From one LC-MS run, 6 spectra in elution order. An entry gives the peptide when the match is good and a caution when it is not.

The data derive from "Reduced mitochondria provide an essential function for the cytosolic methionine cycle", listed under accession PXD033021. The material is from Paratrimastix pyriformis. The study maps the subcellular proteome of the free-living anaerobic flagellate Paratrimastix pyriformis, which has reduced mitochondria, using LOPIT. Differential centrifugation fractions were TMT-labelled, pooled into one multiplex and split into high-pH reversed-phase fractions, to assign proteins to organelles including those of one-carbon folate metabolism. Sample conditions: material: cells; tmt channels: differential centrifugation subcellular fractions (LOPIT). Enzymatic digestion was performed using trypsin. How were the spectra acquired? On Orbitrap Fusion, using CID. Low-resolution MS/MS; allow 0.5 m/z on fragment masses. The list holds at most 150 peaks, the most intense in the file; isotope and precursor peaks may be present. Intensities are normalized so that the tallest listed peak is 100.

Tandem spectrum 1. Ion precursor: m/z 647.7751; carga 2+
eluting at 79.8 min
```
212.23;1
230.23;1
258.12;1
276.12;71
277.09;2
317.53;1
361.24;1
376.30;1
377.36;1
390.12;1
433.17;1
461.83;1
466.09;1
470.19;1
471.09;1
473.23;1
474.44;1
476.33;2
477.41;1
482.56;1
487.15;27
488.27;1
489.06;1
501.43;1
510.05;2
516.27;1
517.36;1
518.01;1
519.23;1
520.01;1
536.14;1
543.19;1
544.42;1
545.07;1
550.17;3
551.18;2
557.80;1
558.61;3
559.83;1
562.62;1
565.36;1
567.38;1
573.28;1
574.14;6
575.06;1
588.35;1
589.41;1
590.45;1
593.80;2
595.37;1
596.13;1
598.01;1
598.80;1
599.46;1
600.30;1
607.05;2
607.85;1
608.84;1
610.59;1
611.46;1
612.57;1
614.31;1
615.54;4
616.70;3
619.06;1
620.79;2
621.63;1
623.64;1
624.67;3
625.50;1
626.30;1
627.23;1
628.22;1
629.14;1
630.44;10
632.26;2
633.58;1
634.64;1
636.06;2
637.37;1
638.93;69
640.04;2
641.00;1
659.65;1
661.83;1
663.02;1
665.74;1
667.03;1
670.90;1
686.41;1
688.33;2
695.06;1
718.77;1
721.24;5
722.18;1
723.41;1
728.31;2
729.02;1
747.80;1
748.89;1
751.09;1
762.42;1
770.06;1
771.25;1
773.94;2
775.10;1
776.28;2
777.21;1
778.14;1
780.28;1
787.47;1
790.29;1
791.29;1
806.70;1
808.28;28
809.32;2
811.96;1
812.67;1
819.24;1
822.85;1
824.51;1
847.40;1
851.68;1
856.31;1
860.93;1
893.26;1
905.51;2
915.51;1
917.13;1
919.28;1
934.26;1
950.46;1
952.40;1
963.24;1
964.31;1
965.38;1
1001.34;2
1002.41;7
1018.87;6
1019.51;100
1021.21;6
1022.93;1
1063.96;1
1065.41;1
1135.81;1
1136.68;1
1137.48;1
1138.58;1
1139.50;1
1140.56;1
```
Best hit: [+229.1629]-MDMNSPNPC[+57.0215] (confidence 99%)
Molecular formula: C48[13C]4H84N13[15N]O18S3; Calculated mass: 1293.5355 Da; Backbone bonds with an ion: 3 of 8; Protein: glutamine--tRNA ligase (PAPYR_2615, A0ABQ8URK0); Protein's organism: Paratrimastix pyriformis; Observed mass: 1293.536 Da; Residues the ladder does not order: M1-N4, P6-N7, P8-C9
Matched peaks:
276.12  y2
487.15  y4
574.14  y5
721.24  b4
808.28  b5
1019.51  b7
1001.34  b7-H2O
1002.41  b7-NH3
638.93  parent-H2O 2+
488.27  y4 M+1
575.06  y5 M+1
722.18  b4 M+1
809.32  b5 M+1

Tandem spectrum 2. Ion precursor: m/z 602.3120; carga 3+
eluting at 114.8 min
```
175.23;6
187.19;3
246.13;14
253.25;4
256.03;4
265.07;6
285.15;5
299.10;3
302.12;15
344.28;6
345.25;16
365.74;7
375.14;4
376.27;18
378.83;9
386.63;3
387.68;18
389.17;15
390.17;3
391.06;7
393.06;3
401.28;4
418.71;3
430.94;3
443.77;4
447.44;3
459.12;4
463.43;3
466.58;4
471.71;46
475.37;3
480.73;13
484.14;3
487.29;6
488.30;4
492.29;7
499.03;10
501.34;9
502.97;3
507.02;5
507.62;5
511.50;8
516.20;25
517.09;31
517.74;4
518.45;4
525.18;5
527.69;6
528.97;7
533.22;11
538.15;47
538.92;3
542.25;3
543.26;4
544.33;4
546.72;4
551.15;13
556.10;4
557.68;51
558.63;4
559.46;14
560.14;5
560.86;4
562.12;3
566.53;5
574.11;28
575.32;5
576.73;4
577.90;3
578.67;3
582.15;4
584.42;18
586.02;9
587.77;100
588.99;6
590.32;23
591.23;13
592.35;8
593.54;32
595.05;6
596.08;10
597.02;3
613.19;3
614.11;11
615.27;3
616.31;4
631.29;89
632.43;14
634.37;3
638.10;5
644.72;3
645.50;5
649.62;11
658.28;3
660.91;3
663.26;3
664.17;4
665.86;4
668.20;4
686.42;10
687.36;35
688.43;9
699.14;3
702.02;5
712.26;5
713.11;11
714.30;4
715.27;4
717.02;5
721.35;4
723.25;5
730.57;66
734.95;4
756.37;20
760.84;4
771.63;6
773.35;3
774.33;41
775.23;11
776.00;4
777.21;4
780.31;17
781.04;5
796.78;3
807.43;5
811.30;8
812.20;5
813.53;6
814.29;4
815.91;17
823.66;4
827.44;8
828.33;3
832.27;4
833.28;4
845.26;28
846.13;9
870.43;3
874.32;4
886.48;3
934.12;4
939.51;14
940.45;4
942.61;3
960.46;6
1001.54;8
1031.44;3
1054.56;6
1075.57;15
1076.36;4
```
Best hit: [+229.1629]-AAAMLSWDVNN[+0.9840]GVAR (confidence 65%) / [+229.1629]-AAAMLSWDVN[+0.9840]NGVAR (confidence 30%)
Same sequence; the site is what is uncertain.
Protein: urocanate hydratase (PAPYR_5116, A0ABQ8UQS3); Protein's organism: Paratrimastix pyriformis; Observed mass: 1803.914 Da
Matched peaks under the best match:
246.13  y2
345.25  y3
517.09  y5
631.29  y6
845.26  y8
1031.44  y9
516.20  y9 2+
574.11  b4
687.36  b5
774.33  b6
960.46  b7
480.73  b7 2+
1075.57  b8
538.15  b8 2+
587.77  b9 2+
780.31  b13 2+
815.91  b14 2+
756.37  b6-H2O
471.71  b7-H2O 2+
730.57  y7 or b12 2+
632.43  y6 M+1
688.43  b5 M+1
775.23  b6 M+1
846.13  y8 M+1

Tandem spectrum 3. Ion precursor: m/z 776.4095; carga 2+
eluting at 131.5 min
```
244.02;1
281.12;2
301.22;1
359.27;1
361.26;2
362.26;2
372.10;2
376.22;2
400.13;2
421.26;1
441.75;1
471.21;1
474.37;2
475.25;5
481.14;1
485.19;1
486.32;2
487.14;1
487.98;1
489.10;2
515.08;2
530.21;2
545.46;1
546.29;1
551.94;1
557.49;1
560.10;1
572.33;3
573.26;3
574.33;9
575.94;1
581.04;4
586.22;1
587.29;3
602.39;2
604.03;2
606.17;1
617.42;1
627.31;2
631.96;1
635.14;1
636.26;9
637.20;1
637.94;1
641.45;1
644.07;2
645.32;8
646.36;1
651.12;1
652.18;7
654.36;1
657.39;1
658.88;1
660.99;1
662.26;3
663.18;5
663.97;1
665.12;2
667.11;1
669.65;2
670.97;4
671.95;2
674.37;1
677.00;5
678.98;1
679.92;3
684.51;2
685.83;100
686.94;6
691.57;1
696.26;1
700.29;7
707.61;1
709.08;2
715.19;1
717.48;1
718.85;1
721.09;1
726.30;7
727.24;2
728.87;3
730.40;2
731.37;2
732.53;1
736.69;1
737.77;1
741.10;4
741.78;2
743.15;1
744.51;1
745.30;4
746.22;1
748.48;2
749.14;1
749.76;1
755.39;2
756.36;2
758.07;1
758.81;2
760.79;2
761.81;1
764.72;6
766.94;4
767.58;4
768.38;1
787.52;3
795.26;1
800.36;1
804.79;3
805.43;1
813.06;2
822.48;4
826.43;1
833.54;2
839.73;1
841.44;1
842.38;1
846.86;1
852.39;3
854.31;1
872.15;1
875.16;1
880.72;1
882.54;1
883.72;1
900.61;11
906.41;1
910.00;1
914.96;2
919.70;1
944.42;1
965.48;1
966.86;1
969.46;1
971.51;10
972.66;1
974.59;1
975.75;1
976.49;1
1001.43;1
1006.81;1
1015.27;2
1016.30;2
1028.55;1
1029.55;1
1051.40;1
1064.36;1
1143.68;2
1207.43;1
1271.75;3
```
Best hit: [+229.1629]-EEVLSLAGDQVY (confidence 90%)
Molecular formula: C66[13C]4H111N14[15N]O24; Calculated mass: 1550.8031 Da; Backbone bonds with an ion: 5 of 11; Protein: 6-deoxyerythronolide-B synthase EryA1 (PAPYR_2110, A0ABQ8UUU9); Protein's organism: Paratrimastix pyriformis; Observed mass: 1550.804 Da; Residues the ladder does not order: E1-V3, S5-L6, G8-Q10, V11-Y12
Matched peaks:
281.12  y2
581.04  y5
652.18  y6
852.39  y8
587.29  b3
700.29  b4
900.61  b6
971.51  b7
972.66  b7 M+1

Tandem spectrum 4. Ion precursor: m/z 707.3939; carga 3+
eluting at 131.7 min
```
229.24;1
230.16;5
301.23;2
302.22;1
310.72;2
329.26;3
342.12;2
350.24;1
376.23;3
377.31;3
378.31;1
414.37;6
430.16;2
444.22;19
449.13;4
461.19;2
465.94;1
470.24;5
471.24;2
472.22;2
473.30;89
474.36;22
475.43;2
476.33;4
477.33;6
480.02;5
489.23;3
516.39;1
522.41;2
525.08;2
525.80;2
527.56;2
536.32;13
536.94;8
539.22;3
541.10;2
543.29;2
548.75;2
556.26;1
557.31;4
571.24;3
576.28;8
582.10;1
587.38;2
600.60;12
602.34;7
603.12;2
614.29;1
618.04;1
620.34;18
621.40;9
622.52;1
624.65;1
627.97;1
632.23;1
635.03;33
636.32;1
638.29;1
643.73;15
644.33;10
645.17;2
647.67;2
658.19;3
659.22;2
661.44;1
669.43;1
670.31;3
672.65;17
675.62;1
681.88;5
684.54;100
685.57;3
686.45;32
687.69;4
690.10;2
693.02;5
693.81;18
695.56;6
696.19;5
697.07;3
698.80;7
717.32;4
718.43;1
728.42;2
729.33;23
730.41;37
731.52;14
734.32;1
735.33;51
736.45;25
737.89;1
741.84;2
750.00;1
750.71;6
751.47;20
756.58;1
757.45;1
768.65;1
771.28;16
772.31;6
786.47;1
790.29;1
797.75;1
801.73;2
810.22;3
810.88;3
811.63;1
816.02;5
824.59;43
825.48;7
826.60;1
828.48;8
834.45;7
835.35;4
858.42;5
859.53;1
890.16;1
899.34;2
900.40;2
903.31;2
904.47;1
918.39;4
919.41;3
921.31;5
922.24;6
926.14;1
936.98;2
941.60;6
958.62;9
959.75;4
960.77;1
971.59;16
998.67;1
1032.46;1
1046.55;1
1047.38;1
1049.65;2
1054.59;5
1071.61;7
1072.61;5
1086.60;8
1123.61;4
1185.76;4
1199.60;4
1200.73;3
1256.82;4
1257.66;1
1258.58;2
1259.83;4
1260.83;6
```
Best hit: [+229.1629]-C[+57.0215]VLGAPMIQSVDFPK[+229.1629] (confidence 99%)
Molecular formula: C90[13C]8H160N20[15N]2O25S2; Calculated mass: 2119.1575 Da; Backbone bonds with an ion: 10 of 14; Protein: asparagine--tRNA ligase (PAPYR_7293, A0ABQ8UDE5); Protein's organism: Paratrimastix pyriformis; Observed mass: 2119.160 Da; Residues the ladder does not order: C1-V2, L3-A5, P6-M7
Matched peaks:
376.23  y1
473.30  y2
620.34  y3
735.33  y4
834.45  y5
489.23  b2
730.41  b5
958.62  b7
1071.61  b8
536.32  b8 2+
1199.60  b9
600.60  b9 2+
643.73  b10 2+
693.81  b11 2+
824.59  b13 2+
635.03  b10-H2O 2+
684.54  b11-H2O 2+
474.36  y2 M+1
621.40  y3 M+1
736.45  y4 M+1
835.35  y5 M+1
959.75  b7 M+1
1072.61  b8 M+1
1200.73  b9 M+1

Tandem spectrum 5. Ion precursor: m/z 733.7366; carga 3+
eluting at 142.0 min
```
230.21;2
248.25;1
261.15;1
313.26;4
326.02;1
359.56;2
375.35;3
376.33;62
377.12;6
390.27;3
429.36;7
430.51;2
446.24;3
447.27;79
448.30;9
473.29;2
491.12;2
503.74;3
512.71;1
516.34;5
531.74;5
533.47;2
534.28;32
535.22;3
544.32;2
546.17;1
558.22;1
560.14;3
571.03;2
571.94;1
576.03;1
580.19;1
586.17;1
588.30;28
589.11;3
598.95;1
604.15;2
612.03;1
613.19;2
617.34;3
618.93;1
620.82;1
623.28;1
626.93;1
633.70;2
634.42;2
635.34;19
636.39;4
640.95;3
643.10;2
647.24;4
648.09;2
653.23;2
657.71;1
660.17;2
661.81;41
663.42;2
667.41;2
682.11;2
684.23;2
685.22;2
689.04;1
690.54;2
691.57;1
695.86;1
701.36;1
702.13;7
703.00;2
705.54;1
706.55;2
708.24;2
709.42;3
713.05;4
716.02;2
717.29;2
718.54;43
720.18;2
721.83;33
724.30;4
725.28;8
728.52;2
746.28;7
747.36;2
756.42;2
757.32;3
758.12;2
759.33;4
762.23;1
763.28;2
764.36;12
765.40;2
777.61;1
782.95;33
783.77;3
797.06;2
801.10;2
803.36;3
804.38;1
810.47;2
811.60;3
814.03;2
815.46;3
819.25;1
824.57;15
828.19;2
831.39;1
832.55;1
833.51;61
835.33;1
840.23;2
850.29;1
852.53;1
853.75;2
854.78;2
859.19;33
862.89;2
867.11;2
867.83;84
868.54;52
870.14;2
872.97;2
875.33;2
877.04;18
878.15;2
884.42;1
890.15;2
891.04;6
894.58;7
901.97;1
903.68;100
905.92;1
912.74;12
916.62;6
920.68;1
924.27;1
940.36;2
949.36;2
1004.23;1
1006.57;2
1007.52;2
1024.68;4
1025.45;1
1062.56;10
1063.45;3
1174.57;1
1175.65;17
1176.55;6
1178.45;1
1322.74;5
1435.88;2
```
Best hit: [+229.1629]-AFAEEN[+0.9840]GLIFLETSAK[+229.1629] (confidence 80%)
Observed mass: 2198.188 Da
Matched peaks:
376.33  y1
447.27  y2
534.28  y3
635.34  y4
764.36  y5
1024.68  y7
949.36  b7
1062.56  b8
531.74  b8 2+
1175.65  b9
588.30  b9 2+
1322.74  b10
661.81  b10 2+
1435.88  b11
718.54  b11 2+
782.95  b12 2+
833.51  b13 2+
912.74  b15 2+
516.34  y3-H2O
1006.57  y7-H2O
759.33  b5-H2O
824.57  b13-H2O 2+
903.68  b15-H2O 2+
535.22  y3 M+1
636.39  y4 M+1
765.40  y5 M+1
1007.52  y7-H2O M+1
1063.45  b8 M+1
1176.55  b9 M+1

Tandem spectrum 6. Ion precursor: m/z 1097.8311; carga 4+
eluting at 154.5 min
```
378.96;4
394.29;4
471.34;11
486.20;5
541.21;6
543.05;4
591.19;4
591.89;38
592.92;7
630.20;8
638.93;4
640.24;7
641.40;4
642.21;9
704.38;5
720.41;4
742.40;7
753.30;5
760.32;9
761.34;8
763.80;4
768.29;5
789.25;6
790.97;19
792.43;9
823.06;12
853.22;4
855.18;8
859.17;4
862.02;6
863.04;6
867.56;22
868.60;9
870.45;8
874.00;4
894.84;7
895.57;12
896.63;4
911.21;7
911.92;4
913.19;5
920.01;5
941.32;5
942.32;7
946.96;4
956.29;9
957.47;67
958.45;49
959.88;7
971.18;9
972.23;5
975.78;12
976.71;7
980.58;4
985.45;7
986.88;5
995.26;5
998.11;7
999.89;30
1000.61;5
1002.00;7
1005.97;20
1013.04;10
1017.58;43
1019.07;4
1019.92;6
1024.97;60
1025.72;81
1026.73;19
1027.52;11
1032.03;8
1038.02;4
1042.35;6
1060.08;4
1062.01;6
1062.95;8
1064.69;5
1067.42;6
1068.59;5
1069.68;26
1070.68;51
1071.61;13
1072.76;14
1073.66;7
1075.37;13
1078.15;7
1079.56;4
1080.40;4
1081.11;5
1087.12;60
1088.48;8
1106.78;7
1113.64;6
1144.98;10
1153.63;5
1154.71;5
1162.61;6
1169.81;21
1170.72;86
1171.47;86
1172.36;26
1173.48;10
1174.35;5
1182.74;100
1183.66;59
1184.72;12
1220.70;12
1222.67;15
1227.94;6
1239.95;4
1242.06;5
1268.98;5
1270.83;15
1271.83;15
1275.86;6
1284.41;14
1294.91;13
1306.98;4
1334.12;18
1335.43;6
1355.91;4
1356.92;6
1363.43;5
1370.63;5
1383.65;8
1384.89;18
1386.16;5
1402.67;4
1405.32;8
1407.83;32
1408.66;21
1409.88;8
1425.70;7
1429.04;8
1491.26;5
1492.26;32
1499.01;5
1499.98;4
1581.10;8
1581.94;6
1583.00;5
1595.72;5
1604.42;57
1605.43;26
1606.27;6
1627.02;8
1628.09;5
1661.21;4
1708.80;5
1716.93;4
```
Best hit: [+229.1629]-QQQQQAQLPQPAFVQVPQGFMAQPQSVVLPVMQQAQR (confidence 90%)
Molecular formula: C191[13C]4H312N55[15N]O55S2; Calculated mass: 4387.2885 Da; Backbone bonds with an ion: 15 of 36; Protein: Uncharacterized protein (PAPYR_5337, A0ABQ8UHU9); Protein's organism: Paratrimastix pyriformis; Observed mass: 4387.295 Da; Residues the ladder does not order: Q1-Q5, P9-Q10, P11-F13, P17-F20, M21-Q23, P24-Q25, S26-V27, P30-R37
Matched peaks:
957.47  y8
1070.68  y9
1169.81  y10
1355.91  y12
790.97  y14 2+
956.29  y17 2+
1170.72  y21 2+
1284.41  y23 2+
1334.12  y24 2+
870.45  b5
471.34  b6 2+
1069.68  b7
1182.74  b8
591.89  b8 2+
1407.83  b10
975.78  b15 2+
958.45  y8 M+1
1071.61  y9 M+1
1183.66  b8 M+1
1408.66  b10 M+1